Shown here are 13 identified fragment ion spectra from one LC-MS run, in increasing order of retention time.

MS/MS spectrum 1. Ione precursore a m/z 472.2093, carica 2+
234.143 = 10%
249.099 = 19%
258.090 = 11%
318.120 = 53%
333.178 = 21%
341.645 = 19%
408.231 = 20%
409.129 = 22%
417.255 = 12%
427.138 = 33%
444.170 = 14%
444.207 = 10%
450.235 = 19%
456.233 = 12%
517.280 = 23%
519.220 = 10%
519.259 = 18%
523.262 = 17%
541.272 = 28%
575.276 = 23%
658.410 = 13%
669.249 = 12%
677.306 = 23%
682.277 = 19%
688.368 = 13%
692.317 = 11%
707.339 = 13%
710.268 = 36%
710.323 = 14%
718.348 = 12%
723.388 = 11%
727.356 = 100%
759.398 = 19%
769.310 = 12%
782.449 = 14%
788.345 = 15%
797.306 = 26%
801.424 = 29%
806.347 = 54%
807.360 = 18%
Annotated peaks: 234.143 y2, 517.280 y4, 677.306 y5, 806.347 y6, 427.138 b3, 710.268 b5, 797.306 b6, 249.099 b2-H2O, 409.129 b3-H2O, 682.277 a5, 769.310 a6, 444.170 internal C(cam)PW
Best match: HEC(cam)PWSK, almost certain
Formula: C41H58N12O12S | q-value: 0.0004

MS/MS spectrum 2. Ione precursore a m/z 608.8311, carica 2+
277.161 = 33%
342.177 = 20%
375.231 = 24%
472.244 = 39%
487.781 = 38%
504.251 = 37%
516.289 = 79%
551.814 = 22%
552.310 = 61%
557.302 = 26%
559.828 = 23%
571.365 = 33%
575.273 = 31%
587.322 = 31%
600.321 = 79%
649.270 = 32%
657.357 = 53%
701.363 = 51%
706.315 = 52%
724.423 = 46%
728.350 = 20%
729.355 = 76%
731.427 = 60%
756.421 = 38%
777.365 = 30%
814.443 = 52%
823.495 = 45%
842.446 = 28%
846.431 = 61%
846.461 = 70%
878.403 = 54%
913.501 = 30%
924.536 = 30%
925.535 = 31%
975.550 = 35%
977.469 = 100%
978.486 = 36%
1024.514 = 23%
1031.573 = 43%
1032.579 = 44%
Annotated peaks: 375.231 y3, 731.427 y7, 846.461 y8, 487.781 y9 2+, 1031.573 y10, 516.289 y10 2+, 551.814 y11 2+, 729.355 b8, 842.446 b9, 701.363 a8, 814.443 a9, 600.321 p-NH3 2+, 1032.579 y10 M+1
Best match: NAGKDGSVIVEK, almost certain
Formula: C51H89N15O19 | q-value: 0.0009

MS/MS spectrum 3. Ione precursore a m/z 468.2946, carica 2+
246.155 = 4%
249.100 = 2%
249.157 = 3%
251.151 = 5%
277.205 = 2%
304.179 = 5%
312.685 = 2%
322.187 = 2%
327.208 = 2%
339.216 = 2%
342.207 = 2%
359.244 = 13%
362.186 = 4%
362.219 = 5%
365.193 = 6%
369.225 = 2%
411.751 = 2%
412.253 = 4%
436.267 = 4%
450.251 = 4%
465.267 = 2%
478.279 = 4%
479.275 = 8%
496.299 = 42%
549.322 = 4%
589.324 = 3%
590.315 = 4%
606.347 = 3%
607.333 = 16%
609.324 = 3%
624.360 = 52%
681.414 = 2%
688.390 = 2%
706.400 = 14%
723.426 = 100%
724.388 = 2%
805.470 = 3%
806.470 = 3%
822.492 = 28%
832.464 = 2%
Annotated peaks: 246.155 y2, 359.244 y3, 496.299 y4, 624.360 y5, 312.685 y5 2+, 723.426 y6, 362.219 y6 2+, 822.492 y7, 411.751 y7 2+, 342.207 y3-NH3, 479.275 y4-NH3, 607.333 y5-NH3, 706.400 y6-NH3, 805.470 y7-NH3, 251.151 internal HL, 322.187 internal HLA, 365.193 internal VQH, 478.279 internal VQHL
Best match: IVVQHLAR, highly likely
Formula: C42H74N14O10 | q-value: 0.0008

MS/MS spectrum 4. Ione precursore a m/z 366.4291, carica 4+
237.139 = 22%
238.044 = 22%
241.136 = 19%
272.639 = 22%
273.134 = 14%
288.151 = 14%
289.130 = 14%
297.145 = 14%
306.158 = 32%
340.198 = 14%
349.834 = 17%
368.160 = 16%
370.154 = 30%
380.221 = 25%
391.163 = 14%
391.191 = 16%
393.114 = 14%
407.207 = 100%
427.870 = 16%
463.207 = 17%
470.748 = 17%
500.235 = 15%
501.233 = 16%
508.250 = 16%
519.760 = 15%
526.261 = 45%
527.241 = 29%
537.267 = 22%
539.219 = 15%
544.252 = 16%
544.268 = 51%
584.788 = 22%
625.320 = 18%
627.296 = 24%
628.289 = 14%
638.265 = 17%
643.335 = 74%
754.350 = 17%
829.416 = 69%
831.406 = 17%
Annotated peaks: 306.158 y2, 407.207 y3, 544.268 y4, 272.639 y4 2+, 643.335 y5, 829.416 y6, 391.163 b3, 288.151 y2-H2O, 289.130 y2-NH3, 526.261 y4-H2O, 527.241 y4-NH3, 625.320 y5-H2O, 470.748 y7-NH3 2+, 584.788 y9-H2O 2+, 370.154 internal HTM, 544.252 internal NDKW
Best match: FENDKWVHTMR, almost certain
Formula: C65H95N19O18S | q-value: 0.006

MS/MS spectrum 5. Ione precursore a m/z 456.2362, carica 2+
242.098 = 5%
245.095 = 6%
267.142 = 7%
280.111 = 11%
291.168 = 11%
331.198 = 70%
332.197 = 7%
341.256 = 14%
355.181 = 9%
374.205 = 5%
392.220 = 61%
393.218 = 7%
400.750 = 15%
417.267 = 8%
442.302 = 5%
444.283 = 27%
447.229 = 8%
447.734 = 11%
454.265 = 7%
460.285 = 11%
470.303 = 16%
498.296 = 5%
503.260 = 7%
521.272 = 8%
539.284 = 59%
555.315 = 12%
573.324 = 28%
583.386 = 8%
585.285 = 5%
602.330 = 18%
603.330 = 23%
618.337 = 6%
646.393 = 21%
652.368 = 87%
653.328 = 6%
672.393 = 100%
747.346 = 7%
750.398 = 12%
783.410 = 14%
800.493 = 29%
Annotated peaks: 291.168 y3, 392.220 y4, 539.284 y5, 652.368 y6, 783.410 y7, 374.205 y4-H2O, 521.272 y5-H2O, 242.098 b2-H2O, 355.181 b3-H2O, 747.346 b7-H2O, 447.229 p-H2O 2+
Best match: QMLFTGSK, almost certain
Formula: C40H66N10O12S | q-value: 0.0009

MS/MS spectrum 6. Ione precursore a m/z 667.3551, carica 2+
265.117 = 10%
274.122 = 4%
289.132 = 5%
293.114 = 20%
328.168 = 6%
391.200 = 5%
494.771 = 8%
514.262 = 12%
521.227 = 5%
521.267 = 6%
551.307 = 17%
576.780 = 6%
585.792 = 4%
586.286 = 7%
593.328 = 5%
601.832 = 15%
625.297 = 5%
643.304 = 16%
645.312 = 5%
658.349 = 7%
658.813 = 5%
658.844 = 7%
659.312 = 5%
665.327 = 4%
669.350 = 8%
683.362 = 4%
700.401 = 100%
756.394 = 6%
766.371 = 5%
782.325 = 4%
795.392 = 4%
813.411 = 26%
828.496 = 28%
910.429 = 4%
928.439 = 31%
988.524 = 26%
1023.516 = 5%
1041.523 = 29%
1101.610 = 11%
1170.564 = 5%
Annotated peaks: 700.401 y6, 828.496 y7, 988.524 y8, 494.771 y8 2+, 1101.610 y9, 551.307 y9 2+, 601.832 y10 2+, 328.168 b3-H2O, 658.349 p-H2O 2+, 658.844 p-NH3 2+, 274.122 internal LC(cam), 289.132 internal C(cam)K
Best match: MTLC(cam)KPLVSER, almost certain
Formula: C56H100N16O17S2 | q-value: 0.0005
Probably mixed in: YELDGIEHTEK (2+), giving 293.114 b2, 514.262 y4, 521.227 b4, 643.304 y5, 756.394 y6, 813.411 y7, 928.439 y8, 1041.523 y9, 1170.564 y10

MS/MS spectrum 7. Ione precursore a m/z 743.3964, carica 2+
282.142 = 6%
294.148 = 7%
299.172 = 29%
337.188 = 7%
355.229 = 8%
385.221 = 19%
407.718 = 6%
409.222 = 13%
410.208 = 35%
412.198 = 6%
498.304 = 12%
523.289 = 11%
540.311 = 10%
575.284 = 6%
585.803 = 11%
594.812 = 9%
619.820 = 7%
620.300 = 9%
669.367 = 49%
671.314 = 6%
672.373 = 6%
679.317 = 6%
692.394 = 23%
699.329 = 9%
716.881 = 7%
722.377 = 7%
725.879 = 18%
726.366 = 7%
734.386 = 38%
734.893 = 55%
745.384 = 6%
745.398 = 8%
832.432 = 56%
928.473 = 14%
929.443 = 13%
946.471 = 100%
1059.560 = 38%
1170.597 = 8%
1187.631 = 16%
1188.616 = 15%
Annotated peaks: 385.221 y3, 498.304 y4, 669.367 y6, 832.432 y7, 946.471 y8, 1059.560 y9, 1187.631 y10, 299.172 b3, 540.311 b5, 619.820 b11 2+, 407.718 y7-H2O 2+, 928.473 y8-H2O, 929.443 y8-NH3, 1170.597 y10-NH3, 585.803 y10-NH3 2+, 282.142 b3-NH3, 409.222 b4-H2O, 410.208 b4-NH3, 523.289 b5-NH3, 734.386 p-H2O 2+, 734.893 p-NH3 2+
Best match: QGIQINYGNIHTK, almost certain
Formula: C65H104N20O20 | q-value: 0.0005

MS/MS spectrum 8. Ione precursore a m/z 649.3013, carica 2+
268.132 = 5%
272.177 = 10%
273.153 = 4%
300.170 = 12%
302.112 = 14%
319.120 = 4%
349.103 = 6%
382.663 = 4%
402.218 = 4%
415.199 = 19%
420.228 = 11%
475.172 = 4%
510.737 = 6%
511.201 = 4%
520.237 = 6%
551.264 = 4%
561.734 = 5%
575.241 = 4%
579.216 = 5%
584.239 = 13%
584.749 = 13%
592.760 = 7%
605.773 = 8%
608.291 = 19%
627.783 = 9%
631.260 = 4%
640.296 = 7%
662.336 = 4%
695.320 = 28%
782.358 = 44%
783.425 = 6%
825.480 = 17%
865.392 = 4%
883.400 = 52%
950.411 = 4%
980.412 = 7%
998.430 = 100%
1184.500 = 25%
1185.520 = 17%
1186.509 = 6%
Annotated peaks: 420.228 y3, 551.264 y4, 608.291 y5, 695.320 y6, 782.358 y7, 883.400 y8, 998.430 y9, 1184.500 y10, 592.760 y10 2+, 300.170 b2, 415.199 b3, 402.218 y3-H2O, 865.392 y8-H2O, 980.412 y9-H2O, 584.239 y10-NH3 2+, 272.177 a2, 640.296 p-H2O 2+, 302.112 internal WD, 349.103 internal GMC(cam)
Best match: IWDTSSGMC(cam)LK, almost certain
Formula: C55H88N14O18S2 | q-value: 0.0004

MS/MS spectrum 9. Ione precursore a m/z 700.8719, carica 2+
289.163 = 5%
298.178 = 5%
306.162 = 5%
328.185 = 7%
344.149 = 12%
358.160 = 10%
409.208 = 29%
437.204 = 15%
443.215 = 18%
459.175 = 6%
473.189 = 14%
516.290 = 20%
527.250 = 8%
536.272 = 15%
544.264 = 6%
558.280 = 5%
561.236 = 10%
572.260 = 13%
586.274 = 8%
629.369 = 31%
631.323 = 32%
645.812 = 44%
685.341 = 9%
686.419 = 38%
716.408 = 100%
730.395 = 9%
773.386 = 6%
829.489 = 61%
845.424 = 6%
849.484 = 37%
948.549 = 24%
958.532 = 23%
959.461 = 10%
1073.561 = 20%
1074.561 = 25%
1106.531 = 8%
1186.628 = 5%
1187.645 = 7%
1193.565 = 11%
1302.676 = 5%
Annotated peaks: 289.163 y2, 516.290 y4, 629.369 y5, 716.408 y6, 829.489 y7, 958.532 y8, 1073.561 y9, 328.185 b3, 443.215 b4, 572.260 b5, 685.341 b6, 544.264 a5, 358.160 internal LDE, 473.189 internal DLDE, 1074.561 y9 M+1
Best match: VDLDEISLNINR, almost certain
Formula: C59H101N17O22 | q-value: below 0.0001

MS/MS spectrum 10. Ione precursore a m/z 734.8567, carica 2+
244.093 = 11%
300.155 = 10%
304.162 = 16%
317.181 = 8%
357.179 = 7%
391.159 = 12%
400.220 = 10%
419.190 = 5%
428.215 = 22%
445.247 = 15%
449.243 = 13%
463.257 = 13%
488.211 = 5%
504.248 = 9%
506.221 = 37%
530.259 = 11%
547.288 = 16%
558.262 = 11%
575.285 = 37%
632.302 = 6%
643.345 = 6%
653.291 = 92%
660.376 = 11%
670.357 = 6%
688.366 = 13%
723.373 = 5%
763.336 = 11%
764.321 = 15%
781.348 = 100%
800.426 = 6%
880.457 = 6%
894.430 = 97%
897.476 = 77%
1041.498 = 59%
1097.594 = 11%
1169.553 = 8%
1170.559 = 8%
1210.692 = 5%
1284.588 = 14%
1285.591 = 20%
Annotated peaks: 304.162 y2, 419.190 y3, 506.221 y4, 653.291 y5, 781.348 y6, 894.430 y7, 1041.498 y8, 1169.553 y9, 1284.588 y10, 300.155 b3, 428.215 b4, 575.285 b5, 688.366 b6, 488.211 y4-H2O, 763.336 y6-H2O, 764.321 y6-NH3, 558.262 b5-NH3, 670.357 b6-H2O, 400.220 a4, 547.288 a5, 660.376 a6, 244.093 internal DQ, 357.179 internal LDQ, 391.159 internal DQF, 504.248 internal LDQF, 1170.559 y9 M+1, 1285.591 y10 M+1
Best match: ALDQFLQFSDER, almost certain
Formula: C65H97N17O22 | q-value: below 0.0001

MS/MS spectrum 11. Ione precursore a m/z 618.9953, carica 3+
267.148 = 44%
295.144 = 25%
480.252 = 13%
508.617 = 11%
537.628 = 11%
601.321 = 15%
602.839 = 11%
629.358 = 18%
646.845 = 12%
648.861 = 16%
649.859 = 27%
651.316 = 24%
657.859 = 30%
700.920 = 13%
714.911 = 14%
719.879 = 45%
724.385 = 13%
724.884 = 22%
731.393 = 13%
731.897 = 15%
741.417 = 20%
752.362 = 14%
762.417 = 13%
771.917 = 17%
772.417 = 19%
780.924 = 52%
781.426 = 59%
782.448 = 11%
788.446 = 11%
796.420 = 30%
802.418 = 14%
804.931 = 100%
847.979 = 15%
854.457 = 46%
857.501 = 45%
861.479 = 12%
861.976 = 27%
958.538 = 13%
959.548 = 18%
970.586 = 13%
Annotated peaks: 741.417 y7, 602.839 y11 2+, 724.385 y13 2+, 780.924 y14 2+, 854.457 y15 2+, 295.144 b2, 651.316 b5, 752.362 b6, 719.879 b12 2+, 804.931 b14 2+, 861.479 b15 2+, 771.917 y14-H2O 2+, 772.417 y14-NH3 2+, 480.252 b8-H2O 2+, 796.420 b14-NH3 2+, 267.148 a2, 724.884 y13 2+ M+1, 781.426 y14 2+ M+1
Best match: FFLNETPKHPLNLGLD, almost certain
Formula: C87H131N21O24 | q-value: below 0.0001

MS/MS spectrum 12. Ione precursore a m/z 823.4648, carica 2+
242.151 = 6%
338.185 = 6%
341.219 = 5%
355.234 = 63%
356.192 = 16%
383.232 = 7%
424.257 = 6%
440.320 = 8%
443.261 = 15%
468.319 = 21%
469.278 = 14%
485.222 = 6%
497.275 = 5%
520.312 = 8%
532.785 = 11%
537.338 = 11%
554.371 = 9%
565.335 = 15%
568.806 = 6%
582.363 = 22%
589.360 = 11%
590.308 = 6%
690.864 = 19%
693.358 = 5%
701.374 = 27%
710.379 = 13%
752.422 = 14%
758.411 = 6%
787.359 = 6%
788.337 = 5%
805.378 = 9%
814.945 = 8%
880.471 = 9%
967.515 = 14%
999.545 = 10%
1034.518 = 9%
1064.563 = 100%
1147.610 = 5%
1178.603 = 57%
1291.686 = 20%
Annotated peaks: 589.360 y5, 752.422 y6, 880.471 y7, 967.515 y8, 1064.563 y9, 532.785 y9 2+, 1178.603 y10, 1291.686 y11, 710.379 y12 2+, 355.234 b3, 468.319 b4, 582.363 b5, 701.374 y12-H2O 2+, 758.411 y13-NH3 2+, 565.335 b5-NH3, 440.320 a4, 554.371 a5, 814.945 p-NH3 2+, 242.151 internal LQ, 356.192 internal QIN, 469.278 internal LQIN
Best match: LLQINPSQYSEIIK, almost certain
Formula: C75H124N18O23 | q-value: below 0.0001

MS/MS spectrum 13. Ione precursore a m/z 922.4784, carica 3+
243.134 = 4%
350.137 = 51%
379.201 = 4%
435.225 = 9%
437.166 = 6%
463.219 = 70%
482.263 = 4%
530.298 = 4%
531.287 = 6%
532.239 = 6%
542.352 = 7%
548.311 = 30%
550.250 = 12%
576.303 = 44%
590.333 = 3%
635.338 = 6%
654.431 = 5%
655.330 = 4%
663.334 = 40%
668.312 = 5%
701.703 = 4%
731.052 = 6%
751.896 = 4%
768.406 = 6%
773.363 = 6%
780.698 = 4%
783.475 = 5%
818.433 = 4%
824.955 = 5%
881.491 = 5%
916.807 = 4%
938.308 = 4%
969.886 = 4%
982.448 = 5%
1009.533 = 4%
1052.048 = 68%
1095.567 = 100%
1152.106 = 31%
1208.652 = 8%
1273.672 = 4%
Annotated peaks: 654.431 y6, 783.475 y7, 768.406 y14 2+, 824.955 y15 2+, 881.491 y16 2+, 1052.048 y19 2+, 1095.567 y20 2+, 1152.106 y21 2+, 1208.652 y22 2+, 350.137 b3, 463.219 b4, 576.303 b5, 663.334 b6, 435.225 a4, 548.311 a5, 635.338 a6, 916.807 p-NH3 3+, 243.134 internal EL
Best match: GYELISPEDLLNAAVHMEELGLPVR, highly likely
Formula: C123H197N31O39S | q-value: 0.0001

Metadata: Taxonomy: Adineta vaga. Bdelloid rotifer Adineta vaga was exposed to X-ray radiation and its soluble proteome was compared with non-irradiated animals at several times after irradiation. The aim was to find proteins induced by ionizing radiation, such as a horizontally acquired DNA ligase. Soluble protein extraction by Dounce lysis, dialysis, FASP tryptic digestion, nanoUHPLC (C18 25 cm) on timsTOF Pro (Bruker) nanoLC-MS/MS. Experimental condition: material: whole animal soluble protein extract. The proteins had been digested by trypsin. Acquisition was done on timsTOF Pro.